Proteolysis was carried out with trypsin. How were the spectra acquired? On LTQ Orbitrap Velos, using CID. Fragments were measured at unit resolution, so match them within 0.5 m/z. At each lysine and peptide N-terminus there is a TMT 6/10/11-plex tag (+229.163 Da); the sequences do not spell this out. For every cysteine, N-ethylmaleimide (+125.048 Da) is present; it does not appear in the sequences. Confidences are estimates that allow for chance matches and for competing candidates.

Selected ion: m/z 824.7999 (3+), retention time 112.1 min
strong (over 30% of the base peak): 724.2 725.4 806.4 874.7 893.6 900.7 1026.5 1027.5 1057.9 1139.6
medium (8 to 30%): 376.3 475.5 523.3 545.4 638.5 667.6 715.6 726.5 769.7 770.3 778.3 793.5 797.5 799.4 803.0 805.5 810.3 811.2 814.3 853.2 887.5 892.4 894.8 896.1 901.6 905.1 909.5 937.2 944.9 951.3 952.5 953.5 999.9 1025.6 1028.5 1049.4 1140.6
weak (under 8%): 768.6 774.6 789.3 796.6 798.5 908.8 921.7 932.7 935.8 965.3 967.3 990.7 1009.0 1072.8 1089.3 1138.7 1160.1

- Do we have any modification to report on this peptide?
  The answer is no.

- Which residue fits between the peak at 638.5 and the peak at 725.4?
  The interval measures 86.9 and matches serine (S), residue mass 87.0.

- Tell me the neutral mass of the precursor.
  First m/z − 1.00728, then × 3: 2471.378 Da.

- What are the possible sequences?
  VCQILDIPFHQVSYVK, probability 99%

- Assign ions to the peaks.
  376.3 = y(1)+ | 545.4 = y(7)++ | 638.5 = y(3)+ | 667.6 = y(9)++ | 724.2 = y(10)++ | 725.4 = y(4)+ | 726.5 = y(4)+ M+1 | 874.7 = b(12)++ | 952.5 = y(6)+ | 953.5 = y(6)+ M+1 | 990.7 = b(14)-H2O++ | 999.9 = b(14)++ | 1026.5 = b(6)+ | 1027.5 = b(6)+ M+1 | 1072.8 = y(15)++ | 1139.6 = b(7)+ | 1140.6 = b(7)+ M+1

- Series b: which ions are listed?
  b6, b7, b12 and b14.